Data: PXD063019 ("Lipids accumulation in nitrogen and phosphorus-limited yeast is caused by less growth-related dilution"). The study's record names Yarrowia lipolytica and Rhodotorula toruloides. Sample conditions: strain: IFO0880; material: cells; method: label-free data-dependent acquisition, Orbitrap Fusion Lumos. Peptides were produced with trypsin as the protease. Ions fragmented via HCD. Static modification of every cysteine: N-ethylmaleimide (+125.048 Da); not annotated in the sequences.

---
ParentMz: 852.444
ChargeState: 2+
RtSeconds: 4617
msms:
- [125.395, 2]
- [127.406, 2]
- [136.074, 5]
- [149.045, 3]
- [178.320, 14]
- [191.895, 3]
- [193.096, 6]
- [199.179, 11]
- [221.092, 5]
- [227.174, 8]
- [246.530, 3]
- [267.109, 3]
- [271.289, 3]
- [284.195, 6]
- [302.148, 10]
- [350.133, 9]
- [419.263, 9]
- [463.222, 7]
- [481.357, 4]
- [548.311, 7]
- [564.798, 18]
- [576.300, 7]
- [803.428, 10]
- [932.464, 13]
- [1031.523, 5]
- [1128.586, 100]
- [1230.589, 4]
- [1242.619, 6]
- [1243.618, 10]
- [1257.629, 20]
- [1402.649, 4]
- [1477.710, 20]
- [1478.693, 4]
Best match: LLGYEPVESLEEGIR (prob. 0.99)
Modifications: none
Molecular formula: C76H122N18O26
Monoisotopic mass: 1702.8778 Da
Explained intensity: 72%
Protein: C-3 sterol dehydrogenase (FGENESH: predicted gene_4.198, A0A0K3CH90)
Residues whose order the peaks leave open: S9-R15
Explained peaks: Y immonium (136.074), internal GY-CO (193.096), a2 (199.179), internal GY (221.092), b2 (227.174), b3 (284.195), internal GYE (350.133), y10++ (564.798), b5 (576.300), y7 (803.428), y8 (932.464), y9 (1031.523), y10 (1128.586), y11 (1257.629), y13 (1477.710)